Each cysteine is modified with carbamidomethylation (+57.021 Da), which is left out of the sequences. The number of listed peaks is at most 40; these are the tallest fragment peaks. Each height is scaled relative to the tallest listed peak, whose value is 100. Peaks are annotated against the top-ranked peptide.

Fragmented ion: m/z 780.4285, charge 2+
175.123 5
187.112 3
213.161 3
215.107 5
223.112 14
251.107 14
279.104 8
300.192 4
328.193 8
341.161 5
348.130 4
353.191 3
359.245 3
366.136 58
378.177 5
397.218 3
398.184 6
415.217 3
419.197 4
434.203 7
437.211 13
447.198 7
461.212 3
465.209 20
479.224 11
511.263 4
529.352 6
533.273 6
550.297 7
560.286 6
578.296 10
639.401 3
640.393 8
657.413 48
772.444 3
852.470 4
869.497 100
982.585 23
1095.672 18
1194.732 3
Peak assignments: 175.12 (y1) | 359.25 (y3) | 529.35 (y5) | 657.41 (y6) | 772.44 (y7) | 869.50 (y8) | 982.59 (y9) | 1095.67 (y10) | 1194.73 (y11) | 251.11 (b2) | 366.14 (b3) | 465.21 (b4) | 578.30 (b5) | 640.39 (y6-NH3) | 852.47 (y8-NH3) | 348.13 (b3-H2O) | 447.20 (b4-H2O) | 560.29 (b5-H2O) | 223.11 (a2) | 437.21 (a4) | 550.30 (a5) | 187.11 (internal DV-CO) | 213.16 (internal VL) | 215.11 (internal DV) | 279.10 (internal YD) | 328.19 (internal DVL) | 378.18 (internal YDV) | 511.26 (internal PDQGI)
ID: SYDVLIPDQGIALR
Estimated confidence: 99%
Mods: none
Formula: C70H114N18O22
Calculated monoisotopic mass: 1558.8355 Da
Backbone bonds with an ion: 10 of 13
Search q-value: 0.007
Source protein: thioredoxin-dependent peroxiredoxin (VNO77_17863, A0AAN9LNJ8)
Protein positions: 182-195
Observed mass: 1558.842 Da

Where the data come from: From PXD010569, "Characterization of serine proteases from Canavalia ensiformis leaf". Organism: Canavalia ensiformis. Experimental condition: run type: fraction series; material: leaf; extract: water extract, benzamidine-sepharose affinity eluate (serine protease enriched); fraction: gel band 8. Proteins were digested with trypsin. Source instrument: Q-Tof micro.